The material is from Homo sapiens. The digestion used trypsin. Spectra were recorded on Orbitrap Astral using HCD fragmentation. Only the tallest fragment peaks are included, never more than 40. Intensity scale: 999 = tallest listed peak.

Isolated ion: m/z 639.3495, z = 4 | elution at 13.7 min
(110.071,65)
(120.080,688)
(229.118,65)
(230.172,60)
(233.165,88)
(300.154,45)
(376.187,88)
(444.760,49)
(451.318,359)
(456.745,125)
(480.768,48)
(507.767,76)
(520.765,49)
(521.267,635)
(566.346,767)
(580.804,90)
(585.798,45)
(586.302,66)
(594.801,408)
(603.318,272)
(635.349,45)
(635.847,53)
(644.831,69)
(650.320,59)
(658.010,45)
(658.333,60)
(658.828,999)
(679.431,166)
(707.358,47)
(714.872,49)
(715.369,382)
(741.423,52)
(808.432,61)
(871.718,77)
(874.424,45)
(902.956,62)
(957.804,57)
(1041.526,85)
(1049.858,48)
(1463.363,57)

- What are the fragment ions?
  110.071	immonium H
120.080	immonium F
229.118	internal LD
300.154	internal LDA
376.187	internal FLD
451.318	y1
456.745	b6++
521.267	b7++
566.346	y2
585.798	b8-H2O++
594.801	b8++
650.320	b9-NH3++
658.828	b9++
679.431	y3
715.369	b10++
741.423	b4
902.956	b13++
1041.526	b7

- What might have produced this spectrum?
  [TMTpro]-IGHENGEFQIFLDALDK[TMTpro]
ID confidence: 99%

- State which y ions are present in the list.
  y1, y2 and y3.

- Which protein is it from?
  Carbonic anhydrase 3 (CA3, P07451), residues 149 to 165.